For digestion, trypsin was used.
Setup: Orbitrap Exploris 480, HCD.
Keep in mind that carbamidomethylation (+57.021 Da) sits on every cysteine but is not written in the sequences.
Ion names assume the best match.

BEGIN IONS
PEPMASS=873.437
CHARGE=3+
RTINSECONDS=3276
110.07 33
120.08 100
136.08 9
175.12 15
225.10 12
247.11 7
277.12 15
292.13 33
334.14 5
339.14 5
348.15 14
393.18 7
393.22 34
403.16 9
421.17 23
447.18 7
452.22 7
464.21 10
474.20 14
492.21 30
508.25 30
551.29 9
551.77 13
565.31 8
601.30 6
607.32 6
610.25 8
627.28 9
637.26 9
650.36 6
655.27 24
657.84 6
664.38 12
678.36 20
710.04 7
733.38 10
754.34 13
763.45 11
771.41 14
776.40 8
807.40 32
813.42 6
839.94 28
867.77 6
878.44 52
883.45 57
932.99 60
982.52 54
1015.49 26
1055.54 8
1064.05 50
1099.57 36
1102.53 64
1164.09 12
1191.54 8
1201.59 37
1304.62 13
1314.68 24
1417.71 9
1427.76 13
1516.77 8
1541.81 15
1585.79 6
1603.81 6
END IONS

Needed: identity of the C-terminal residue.
It is arginine (R).

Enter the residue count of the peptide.
24 residues.

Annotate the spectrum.
175.12 y1 +R
393.22 y3 +AF
508.25 y4 +D
607.32 y5 +V
678.36 y6 +A
807.40 y7 +E
878.44 y8 +A
1015.49 y9 +H
1102.53 y10 +S
551.77 y10^2+
1201.59 y11 +V
601.30 y11^2+
1314.68 y12 +L
657.84 y12^2+
1427.76 y13 +L
1541.81 y14 +N
771.41 y14^2+
839.94 y15^2+ +H
883.45 y16^2+ +S
932.99 y17^2+ +V
982.52 y18^2+ +V
1064.05 y19^2+ +Y
1099.57 y20^2+ +A
1164.09 y21^2+ +E
776.40 y21^3+
292.13 b3 +SGF
421.17 b4 +E
492.21 b5 +A
655.27 b6 +Y
754.34 b7 +V
1191.54 b11
1304.62 b12 +L
1417.71 b13 +L
1516.77 b14 +V
1603.81 b15 +S
1055.54 y19-NH3^2+
403.16 b4-H2O
474.20 b5-H2O
637.26 b6-H2O
1585.79 b15-H2O
393.18 a4
464.21 a5
627.28 a6
867.77 prec-NH3^3+
225.10 internal-SH
277.12 internal-FE
334.14 internal-GFE
339.14 internal-SHN
348.15 internal-FEA
452.22 internal-SHNL
110.07 imm(H)
120.08 imm(F)
136.08 imm(Y)

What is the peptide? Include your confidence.
SGFEAYVVSHNLLVSHAEAVDAFR
ID confidence: near certain
Alternative assignments: none